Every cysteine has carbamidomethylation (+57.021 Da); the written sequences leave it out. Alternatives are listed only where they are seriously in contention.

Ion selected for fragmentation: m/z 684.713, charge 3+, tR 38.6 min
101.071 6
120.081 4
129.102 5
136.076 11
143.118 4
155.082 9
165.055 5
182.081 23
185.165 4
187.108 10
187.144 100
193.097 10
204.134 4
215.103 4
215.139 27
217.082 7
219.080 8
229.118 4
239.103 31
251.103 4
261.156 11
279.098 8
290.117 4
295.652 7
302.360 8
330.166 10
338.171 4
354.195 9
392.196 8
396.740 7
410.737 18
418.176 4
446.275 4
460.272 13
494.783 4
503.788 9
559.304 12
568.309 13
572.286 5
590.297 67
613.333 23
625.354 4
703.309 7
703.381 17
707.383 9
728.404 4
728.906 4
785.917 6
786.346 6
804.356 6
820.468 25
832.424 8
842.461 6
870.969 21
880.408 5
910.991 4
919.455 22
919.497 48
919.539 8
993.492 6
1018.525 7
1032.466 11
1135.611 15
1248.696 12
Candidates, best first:
1. TLPGIDRPAIVSELPTMGGK [high, 99%]
Backbone bonds with an ion: 13 of 19
Protein match: Phosphate acyltransferase (plsX, Q5ZVP8)
Organism: Legionella pneumophila
Neutral mass: 2051.117 Da
Order not shown by the fragments: T1-L2, R7-I10, P15-T16, G19-K20
Interpreted peaks: 129.10 = y1-H2O, 155.08 = int. PG, 187.11 = y2-NH3, 187.14 = a2, 204.13 = y2, 215.14 = b2, 217.08 = int. SE, 229.12 = int. ID, 261.16 = y3, 290.12 = int. TMG, 295.65 = y6^2+, 330.17 = int. SEL, 392.20 = y4, 572.29 = y6-H2O, 590.30 = y6, 613.33 = y18^3+, 703.38 = y7, 728.40 = y14^2+, 728.91 = y14^2+ iso1, 785.92 = y15^2+, 832.42 = y8, 842.46 = y16^2+, 870.97 = y17^2+, 910.99 = y18-NH3^2+, 919.46 = y9, 919.50 = y18^2+, 1018.53 = y10

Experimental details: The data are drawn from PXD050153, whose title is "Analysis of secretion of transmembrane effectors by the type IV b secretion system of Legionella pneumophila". The sample under study is from Legionella pneumophila. Digestion: trypsin. MS2 spectra: HCD, acquired on Q Exactive.